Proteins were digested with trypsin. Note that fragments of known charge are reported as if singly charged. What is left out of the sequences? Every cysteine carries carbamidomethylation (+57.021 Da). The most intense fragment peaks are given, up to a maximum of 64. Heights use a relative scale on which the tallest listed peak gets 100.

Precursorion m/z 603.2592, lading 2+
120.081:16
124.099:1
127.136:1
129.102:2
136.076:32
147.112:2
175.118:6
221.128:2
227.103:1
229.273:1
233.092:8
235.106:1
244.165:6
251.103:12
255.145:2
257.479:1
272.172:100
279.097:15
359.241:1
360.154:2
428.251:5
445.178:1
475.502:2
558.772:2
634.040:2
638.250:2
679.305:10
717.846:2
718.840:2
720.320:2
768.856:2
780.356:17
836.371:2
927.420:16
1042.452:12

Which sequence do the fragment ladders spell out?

For the precursor at m/z 603.2592 in charge state 2+, the neutral mass is 1204.504 Da.

The y series goes from the C-terminus, and its starting value is water plus a proton (19.018):
y1 175.118: +156.100 = R
y2 272.172: +97.054 = P
y 679.305: +407.133 = a gap, left open
y 780.356: +101.051 = T
y 927.420: +147.064 = F
y 1042.452: +115.032 = D
Delta mass, final y ion to intact peptide (MH+): 163.06 = Y

These singly charged ions give only part of the sequence: YDFT<gap 407.133>PR.

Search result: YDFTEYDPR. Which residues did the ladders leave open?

Gap 407.133 -> EYD (407.133)
The whole peptide comes to 1204.504 Da, against 1204.504 measured.

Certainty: 99%
Annotation:
| m/z | ion |
|---|---|
| 120.081 | immonium F |
| 136.076 | immonium Y |
| 175.118 | y1 |
| 251.103 | a2 |
| 255.145 | y2-NH3 |
| 272.172 | y2 |
| 279.097 | b2 |
| 638.250 | b5-H2O |
| 679.305 | y5 |
| 780.356 | y6 |
| 927.420 | y7 |
| 1042.452 | y8 |